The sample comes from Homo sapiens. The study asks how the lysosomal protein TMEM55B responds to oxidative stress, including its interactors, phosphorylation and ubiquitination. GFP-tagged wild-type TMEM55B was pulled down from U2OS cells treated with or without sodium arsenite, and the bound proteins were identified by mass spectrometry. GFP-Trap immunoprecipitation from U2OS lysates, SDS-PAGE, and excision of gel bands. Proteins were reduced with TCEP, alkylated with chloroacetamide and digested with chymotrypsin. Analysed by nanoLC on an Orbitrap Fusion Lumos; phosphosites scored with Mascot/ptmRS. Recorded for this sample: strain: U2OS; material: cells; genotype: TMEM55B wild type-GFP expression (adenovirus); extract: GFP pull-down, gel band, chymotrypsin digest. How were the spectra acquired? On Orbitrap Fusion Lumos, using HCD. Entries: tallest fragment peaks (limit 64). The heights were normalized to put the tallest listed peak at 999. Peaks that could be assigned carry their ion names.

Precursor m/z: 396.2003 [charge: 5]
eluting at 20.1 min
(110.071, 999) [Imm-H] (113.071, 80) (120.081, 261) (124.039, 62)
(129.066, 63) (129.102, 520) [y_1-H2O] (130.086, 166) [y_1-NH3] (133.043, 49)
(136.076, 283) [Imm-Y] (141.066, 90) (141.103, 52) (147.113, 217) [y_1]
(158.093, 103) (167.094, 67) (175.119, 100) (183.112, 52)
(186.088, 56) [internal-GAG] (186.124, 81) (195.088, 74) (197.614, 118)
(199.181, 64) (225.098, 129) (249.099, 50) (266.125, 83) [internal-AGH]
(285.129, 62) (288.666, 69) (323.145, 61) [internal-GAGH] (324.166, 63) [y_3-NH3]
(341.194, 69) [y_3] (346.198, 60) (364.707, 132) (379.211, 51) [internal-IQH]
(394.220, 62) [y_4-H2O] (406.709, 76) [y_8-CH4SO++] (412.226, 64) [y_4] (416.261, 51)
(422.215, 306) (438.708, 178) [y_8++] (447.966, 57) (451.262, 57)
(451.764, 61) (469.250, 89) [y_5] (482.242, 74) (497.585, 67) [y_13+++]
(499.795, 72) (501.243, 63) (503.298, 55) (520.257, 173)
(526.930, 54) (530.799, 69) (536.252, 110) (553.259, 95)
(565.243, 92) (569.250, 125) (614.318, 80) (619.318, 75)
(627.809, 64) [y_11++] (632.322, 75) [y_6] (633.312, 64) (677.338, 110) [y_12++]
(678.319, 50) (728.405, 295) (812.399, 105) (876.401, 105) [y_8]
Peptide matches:
* INATSHVIQHPM(ox)YGAGHK: secure, 99%
Modifications: oxidation on M12
Elemental formula: C86H133N27O25S
Theoretical neutral mass: 1975.9687 Da
Intensity explained: 46%
Cleavages seen: 9 of 17
Organism: Homo sapiens
Neutral mass: 1975.965 Da